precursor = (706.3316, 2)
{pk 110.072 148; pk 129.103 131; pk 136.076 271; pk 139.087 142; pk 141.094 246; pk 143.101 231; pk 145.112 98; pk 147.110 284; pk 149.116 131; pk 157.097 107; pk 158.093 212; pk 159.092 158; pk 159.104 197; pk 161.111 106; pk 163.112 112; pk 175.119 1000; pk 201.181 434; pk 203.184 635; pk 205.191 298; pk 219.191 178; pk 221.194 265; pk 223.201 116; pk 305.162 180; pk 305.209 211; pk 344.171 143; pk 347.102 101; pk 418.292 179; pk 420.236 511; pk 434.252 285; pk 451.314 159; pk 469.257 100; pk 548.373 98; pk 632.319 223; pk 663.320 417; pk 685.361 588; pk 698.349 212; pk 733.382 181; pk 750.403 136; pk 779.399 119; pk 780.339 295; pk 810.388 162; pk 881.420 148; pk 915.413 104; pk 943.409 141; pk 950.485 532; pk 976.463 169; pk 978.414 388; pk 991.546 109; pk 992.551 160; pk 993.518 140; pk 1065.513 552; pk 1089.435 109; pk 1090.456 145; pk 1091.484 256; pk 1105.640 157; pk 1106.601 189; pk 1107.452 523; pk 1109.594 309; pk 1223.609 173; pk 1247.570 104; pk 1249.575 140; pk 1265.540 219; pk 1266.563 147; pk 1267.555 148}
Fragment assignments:
- 175.119: y1
- 469.257: y3
- 632.319: y4
- 978.414: y7
- 434.252: b1
- 780.339: b4
- 943.409: b5
- 158.093: y1-NH3
- 305.162: y2-NH3
- 915.413: a5
- 347.102: internal GC(cam)E
- 136.076: Imm-Y
Top hit: (itraq8)-EGC(cam)EYFFR [90%]
Modifications: an iTRAQ 8-plex tag on the N-terminus and carbamidomethylation on C3 | Intensity explained: 22% | Bond coverage: 4 of 7 | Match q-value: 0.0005 | Neutral mass: 1410.649 Da | Cleavage: one end was not made by the enzyme

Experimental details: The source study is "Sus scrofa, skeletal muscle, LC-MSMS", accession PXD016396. Organism: Sus scrofa domesticus. Conditions of this sample: run type: fraction series; strain: Duroc x Landrace x Large White crossbred; material: longissimus dorsi skeletal muscle; multiplexed diets: control (1.31% lysine), lysine deficiency (0.83% lysine), lysine rescue, pooled reference; fraction: 12. Enzyme: trypsin. Measured on Orbitrap Fusion (HCD).